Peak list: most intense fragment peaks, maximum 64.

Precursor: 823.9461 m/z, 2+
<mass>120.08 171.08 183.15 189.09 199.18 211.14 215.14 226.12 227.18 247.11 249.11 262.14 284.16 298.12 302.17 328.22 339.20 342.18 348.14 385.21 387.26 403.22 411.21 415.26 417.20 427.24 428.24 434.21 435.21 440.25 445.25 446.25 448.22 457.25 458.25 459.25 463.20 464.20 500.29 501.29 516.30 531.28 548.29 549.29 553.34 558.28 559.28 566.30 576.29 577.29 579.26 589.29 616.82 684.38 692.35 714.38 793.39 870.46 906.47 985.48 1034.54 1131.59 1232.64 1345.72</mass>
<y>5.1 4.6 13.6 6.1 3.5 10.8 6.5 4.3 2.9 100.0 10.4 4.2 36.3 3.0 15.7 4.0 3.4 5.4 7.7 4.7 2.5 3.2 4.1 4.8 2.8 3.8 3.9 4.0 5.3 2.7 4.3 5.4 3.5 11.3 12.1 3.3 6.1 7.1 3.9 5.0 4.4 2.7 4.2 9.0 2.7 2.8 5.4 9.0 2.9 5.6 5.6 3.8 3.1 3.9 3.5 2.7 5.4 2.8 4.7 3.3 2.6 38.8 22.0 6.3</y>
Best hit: STLITPQLTLMWDK
Match confidence: 0.99
PTMs: none
Precursor mass error: +1.6 ppm
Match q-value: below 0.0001
From protein: PAS domain-containing protein (GPY51_20125, A0A6L9JNZ1)
Protein positions: 8-21
Precursor neutral mass: 1645.878 Da
Marked peaks: b2-H2O (171.08), b2 (189.09), y2 (262.14), b3-H2O (284.16), b3 (302.17), int(TLI) (328.22), int(PQL) (339.20), a4 (387.26), b4 (415.26), int(ITPQ) (440.25), y3 (448.22), b5 (516.30), int(PQLTL) (553.34), y9^2+ (566.30), y4 (579.26), y10^2+ (616.82), int(PQLTLM) (684.38), y5 (692.35), y6 (793.39), y7 (906.47), y8 (1034.54), y9 (1131.59), y10 (1232.64), y11 (1345.72)

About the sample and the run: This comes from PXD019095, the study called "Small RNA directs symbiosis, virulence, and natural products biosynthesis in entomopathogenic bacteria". Taxon: Photorhabdus laumondii. The protein sample was treated with trypsin for digestion. Measured on Q Exactive.